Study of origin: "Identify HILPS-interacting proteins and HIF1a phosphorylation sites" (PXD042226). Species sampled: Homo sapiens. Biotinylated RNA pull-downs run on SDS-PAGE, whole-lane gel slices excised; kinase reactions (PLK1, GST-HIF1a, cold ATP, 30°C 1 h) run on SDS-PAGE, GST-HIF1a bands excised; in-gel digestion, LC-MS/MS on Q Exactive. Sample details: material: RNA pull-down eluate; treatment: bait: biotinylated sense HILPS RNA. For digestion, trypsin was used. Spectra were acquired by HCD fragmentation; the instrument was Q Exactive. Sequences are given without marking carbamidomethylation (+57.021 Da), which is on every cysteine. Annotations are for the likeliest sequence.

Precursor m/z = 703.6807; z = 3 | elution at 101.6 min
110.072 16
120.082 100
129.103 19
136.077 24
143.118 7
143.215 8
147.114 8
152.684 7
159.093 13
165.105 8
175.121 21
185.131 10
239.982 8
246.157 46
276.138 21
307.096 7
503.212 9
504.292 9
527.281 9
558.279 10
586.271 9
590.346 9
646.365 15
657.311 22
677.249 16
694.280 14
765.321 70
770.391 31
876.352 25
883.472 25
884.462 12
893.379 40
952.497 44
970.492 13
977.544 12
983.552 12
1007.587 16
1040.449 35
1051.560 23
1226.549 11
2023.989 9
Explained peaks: {"120.082": "imm(F)", "765.321": "y6", "246.157": "y2", "952.497": "b9-H2O", "893.379": "y7", "1040.449": "y8", "770.391": "b7", "876.352": "y7-NH3", "883.472": "b8", "1051.560": "b10-H2O", "657.311": "b6", "276.138": "internal-FQ", "175.121": "y1", "110.072": "imm(H)", "677.249": "y5-NH3", "694.280": "y5", "159.093": "imm(W)", "970.492": "b9", "1226.549": "y10", "185.131": "internal-AL", "586.271": "b5"}
Sequence: FSDHVALLSVFQAW[+31.9898]DDAR (85%) / something unlisted (15%)
Modifications: dioxidation on W14
Calculated mass: 2107.9963 Da
Share of listed intensity explained: 73%
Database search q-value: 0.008
Protein match: ATP-dependent RNA helicase A (DHX9, Q08211)
Species: Homo sapiens